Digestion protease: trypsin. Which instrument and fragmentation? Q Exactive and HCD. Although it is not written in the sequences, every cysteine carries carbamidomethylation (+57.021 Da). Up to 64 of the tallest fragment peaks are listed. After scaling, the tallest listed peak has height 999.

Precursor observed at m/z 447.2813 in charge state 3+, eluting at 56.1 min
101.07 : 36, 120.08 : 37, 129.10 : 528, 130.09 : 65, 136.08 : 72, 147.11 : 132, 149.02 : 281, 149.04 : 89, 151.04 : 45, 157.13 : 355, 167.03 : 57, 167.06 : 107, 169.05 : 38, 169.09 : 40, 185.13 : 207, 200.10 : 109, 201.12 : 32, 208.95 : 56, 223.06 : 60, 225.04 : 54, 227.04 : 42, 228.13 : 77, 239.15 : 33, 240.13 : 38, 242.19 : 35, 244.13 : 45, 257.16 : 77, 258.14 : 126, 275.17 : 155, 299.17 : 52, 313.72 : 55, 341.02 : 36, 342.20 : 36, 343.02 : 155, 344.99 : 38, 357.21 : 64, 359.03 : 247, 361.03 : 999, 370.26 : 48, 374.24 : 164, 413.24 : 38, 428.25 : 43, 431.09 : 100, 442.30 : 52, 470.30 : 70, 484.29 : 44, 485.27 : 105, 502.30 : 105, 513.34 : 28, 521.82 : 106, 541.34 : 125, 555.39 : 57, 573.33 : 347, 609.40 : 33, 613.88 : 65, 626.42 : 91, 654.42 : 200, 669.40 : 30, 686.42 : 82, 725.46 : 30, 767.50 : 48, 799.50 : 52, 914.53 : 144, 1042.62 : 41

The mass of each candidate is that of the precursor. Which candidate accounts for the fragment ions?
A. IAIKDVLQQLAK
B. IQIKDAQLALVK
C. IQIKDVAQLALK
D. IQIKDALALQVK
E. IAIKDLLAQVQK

Answer: E, IAIKDLLAQVQK.

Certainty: 99%
Matched peaks:
101.07	Imm-Q
129.10	y1-H2O
130.09	y1-NH3
147.11	y1
157.13	a2
185.13	b2
257.16	y2-H2O
258.14	y2-NH3
275.17	y2
299.17	internal-AQV
342.20	internal-DLL
357.21	y3-NH3
374.24	y3
413.24	internal-DLLA
428.25	internal-AIKD
470.30	internal-IKDL
484.29	y4-H2O
485.27	y4-NH3
502.30	y4
521.82	y9²⁺
541.34	b5
573.33	y5
613.88	y11²⁺
626.42	a6
654.42	b6
669.40	y6-NH3
686.42	y6
767.50	b7
799.50	y7
914.53	y8
1042.62	y9